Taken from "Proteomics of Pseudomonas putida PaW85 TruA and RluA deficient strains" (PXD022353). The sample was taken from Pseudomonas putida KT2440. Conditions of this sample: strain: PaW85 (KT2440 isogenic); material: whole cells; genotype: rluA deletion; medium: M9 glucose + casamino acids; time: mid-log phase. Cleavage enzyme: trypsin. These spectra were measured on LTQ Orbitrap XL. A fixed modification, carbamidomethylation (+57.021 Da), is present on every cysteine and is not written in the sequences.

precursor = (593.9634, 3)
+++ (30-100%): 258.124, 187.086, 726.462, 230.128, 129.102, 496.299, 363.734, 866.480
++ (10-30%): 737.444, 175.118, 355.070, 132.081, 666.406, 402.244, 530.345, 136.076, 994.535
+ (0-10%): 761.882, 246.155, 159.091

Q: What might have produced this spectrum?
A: AWLDEGNGAEAAVHLAR
ID confidence: 0.99

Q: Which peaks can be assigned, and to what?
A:
175.118,y1
246.155,y2
496.299,y4
666.406,y6
737.444,y7
866.480,y8
994.535,y10
761.882,y15^2
258.124,b2
230.128,a2
159.091,imm(W)

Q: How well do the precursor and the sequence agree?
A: From the calculated m/z, 593.9639, an error of -0.9 ppm follows.

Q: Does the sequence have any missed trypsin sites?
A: None were missed.